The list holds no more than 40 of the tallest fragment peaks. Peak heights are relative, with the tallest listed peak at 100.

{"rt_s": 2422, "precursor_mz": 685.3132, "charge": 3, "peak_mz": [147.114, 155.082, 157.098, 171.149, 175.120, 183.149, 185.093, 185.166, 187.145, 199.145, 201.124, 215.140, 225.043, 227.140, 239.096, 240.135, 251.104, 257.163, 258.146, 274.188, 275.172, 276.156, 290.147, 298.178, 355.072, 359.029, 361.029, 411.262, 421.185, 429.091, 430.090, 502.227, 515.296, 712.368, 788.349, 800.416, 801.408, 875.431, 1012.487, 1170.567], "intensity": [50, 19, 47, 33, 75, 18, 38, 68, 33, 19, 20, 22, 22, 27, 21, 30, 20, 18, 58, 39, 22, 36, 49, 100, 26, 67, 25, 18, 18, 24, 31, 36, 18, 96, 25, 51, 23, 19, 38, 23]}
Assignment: IVDYDEEKHHFSYDEK (tentative, 60%); anything else (tentative, 40%)
Peak assignments: {"a2": 185.166, "y2-H2O": 258.146, "y1": 147.114, "y2": 276.156, "y6": 788.349}

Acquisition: Species in the dataset: Candidatus Kuenenia stuttgartensis and Candidatus Brocadia sapporoensis. The sample: material: enrichment culture biomass. Peptides were generated by digestion with trypsin. Instrument used: Q Exactive. Fragmentation used: HCD.